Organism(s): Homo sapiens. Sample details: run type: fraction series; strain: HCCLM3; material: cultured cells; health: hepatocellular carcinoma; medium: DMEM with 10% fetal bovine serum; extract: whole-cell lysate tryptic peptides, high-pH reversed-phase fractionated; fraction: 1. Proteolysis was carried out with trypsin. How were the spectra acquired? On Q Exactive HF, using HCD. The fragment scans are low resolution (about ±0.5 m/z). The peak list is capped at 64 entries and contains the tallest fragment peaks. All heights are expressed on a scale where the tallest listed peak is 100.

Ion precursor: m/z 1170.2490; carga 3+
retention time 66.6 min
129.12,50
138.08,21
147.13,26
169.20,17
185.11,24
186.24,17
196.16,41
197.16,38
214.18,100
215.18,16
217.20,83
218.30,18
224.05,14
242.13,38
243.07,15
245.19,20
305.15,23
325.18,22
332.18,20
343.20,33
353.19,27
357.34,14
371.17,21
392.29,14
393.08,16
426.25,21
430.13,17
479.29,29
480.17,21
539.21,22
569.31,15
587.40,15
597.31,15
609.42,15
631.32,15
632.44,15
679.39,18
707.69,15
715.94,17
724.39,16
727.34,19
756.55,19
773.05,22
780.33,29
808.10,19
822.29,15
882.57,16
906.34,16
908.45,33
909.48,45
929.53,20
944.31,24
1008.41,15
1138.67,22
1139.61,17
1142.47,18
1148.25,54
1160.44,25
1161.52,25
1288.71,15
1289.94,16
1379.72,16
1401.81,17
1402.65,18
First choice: ESDDPVAC[Carbamidomethyl]IHFTAEGEVTFKSILFVPTFVPR
Conf.: 45%
Other contenders: QLQQQQQQPPSQLC[Carbamidomethyl]TAPASSHERASM[Oxidation]IDKAK isolated at M+1, 10%
Another sequence also explains some of the peaks.
Observed mass: 3507.725 Da
Assigned peaks (first sequence):
| m/z | ion |
|---|---|
| 371.17 | y3 |
| 217.20 | b2 |
| 332.18 | b3 |
| 929.53 | b17++ |
| 1161.52 | b21++ |
| 353.19 | y3-H2O |